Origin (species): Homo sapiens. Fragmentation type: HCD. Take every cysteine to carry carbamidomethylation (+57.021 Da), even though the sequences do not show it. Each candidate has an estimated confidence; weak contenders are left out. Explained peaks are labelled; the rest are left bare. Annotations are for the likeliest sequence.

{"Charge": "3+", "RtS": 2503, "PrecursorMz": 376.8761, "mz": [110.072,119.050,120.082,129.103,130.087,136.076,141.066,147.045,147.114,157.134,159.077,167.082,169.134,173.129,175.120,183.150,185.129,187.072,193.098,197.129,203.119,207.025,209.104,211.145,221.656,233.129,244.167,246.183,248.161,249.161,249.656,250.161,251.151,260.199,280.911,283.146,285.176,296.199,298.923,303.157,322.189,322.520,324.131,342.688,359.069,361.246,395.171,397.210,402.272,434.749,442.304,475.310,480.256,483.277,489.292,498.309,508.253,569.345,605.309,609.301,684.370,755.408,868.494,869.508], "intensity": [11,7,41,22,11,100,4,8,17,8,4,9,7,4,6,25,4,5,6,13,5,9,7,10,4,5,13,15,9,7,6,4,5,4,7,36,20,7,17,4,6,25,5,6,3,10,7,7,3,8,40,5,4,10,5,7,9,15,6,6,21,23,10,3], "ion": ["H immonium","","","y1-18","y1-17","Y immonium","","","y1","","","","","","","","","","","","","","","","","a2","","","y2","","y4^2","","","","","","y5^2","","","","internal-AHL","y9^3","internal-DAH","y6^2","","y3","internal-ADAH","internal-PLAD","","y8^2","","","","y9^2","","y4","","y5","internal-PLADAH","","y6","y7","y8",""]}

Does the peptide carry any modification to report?
The answer is no.

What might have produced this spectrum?
YPLADAHLTK
Confidence: 0.99
Alternative assignments: nothing close